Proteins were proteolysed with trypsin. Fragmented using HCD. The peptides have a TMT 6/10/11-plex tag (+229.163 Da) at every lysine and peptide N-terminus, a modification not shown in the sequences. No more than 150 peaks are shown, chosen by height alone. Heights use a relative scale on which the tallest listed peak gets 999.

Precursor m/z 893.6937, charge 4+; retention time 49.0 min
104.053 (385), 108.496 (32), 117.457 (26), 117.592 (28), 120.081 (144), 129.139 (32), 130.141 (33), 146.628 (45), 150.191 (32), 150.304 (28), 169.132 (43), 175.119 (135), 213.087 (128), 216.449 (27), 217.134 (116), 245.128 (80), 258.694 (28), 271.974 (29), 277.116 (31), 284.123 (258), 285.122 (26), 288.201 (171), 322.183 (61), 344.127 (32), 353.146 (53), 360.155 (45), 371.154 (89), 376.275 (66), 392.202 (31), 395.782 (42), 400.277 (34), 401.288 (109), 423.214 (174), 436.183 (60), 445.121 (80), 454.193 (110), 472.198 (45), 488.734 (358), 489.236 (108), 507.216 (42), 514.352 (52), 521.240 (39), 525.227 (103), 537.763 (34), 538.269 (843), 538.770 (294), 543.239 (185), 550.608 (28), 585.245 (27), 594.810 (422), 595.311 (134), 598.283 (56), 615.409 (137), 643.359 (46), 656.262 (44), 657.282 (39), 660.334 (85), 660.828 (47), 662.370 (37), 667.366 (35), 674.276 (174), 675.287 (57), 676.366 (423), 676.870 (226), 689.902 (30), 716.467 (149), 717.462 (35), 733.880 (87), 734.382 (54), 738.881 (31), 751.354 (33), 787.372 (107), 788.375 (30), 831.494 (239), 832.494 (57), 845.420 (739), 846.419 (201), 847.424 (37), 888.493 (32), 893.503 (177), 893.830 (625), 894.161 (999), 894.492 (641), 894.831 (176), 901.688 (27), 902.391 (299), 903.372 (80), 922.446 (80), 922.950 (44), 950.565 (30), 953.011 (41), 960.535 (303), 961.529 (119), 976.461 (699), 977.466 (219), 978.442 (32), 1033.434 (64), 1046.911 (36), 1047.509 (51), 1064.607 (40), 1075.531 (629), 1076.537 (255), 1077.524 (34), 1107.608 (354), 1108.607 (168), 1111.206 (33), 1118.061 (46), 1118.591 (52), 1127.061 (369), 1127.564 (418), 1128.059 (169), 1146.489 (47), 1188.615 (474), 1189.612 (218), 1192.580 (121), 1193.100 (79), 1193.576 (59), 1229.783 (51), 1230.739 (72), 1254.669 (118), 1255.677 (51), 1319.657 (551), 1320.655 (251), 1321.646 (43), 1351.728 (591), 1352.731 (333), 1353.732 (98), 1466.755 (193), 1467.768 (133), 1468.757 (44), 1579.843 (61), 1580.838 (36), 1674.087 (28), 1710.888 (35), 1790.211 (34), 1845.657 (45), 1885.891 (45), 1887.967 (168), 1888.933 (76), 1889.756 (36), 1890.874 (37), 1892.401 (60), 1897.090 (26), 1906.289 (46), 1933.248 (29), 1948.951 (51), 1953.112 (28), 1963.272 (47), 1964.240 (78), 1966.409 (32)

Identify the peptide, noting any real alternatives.
  GINESDMVLMPDASTAMIDPFFEDTTLIIR, 0.90

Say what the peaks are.
845.420 b6 | 976.461 b7 | 1075.531 b8 | 1351.728 y11 | 1319.657 b10 | 1188.615 b9 | 676.366 y11++ | 1127.564 y20++ isotope | 104.053 imm M | 1127.061 y20++ | 1107.608 y9 | 1352.731 y11 isotope | 960.535 y8 | 284.123 int. PDA | 1076.537 b8 isotope | 1320.655 b10 isotope | 831.494 y7 | 676.870 y11++ isotope | 977.466 b7 isotope | 1189.612 b9 isotope | 846.419 b6 isotope | 1466.755 y12 | 543.239 int. PDASTA | 288.201 y2 | 1128.059 y20++ 2nd isotope | 1108.607 y9 isotope | 716.467 y6 | 120.081 imm F | 175.119 y1 | 1467.768 y12 isotope | 213.087 int. PD | 1192.580 y21++ | 1254.669 y10 | 217.134 int. PF-CO | 401.288 y3 | 1353.732 y11 2nd isotope | 371.154 int. PDAS | 733.880 y12++ | 245.128 int. PF | 1579.843 y13 | 832.494 y7 isotope | 734.382 y12++ isotope | 1255.677 y10 isotope | 1118.061 y20-H2O++ | 643.359 b4 | 360.155 int. DPF | 521.240 int. PFFE | 847.424 b6 2nd isotope | 1580.838 y13 isotope | 1710.888 y14 | 667.366 y11-H2O++ | 400.277 b2 | 130.141 reporter ion | 129.139 reporter ion | 344.127 int. MPD | 277.116 int. FE